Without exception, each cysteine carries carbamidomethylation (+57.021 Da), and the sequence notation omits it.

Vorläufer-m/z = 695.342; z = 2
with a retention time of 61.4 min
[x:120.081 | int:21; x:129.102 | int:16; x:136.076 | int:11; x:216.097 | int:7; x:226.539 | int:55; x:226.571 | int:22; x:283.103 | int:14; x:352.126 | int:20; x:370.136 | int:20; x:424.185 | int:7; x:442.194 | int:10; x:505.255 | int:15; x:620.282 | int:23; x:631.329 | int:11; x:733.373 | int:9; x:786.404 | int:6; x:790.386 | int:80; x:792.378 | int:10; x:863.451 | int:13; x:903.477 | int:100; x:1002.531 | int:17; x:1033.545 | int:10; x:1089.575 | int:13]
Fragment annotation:
505.255	y4
620.282	y5 +D
733.373	y6 +I
790.386	y7 +G
903.477	y8 +L
1002.531	y9 +V
1089.575	y10 +S
283.103	b3-H2O
370.136	b4-H2O
Top hit: EGNSVLGIDCLGR
Estimated probability: 0.99
Mods: only the fixed ones
Explained intensity: 57%
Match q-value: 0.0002

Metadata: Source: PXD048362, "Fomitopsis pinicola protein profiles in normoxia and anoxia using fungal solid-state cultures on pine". Species: Fomitopsis pinicola. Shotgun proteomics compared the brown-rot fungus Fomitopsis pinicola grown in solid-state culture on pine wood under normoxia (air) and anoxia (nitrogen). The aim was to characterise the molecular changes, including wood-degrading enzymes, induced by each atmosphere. For digestion, trypsin was used. Which instrument? Orbitrap Exploris 480.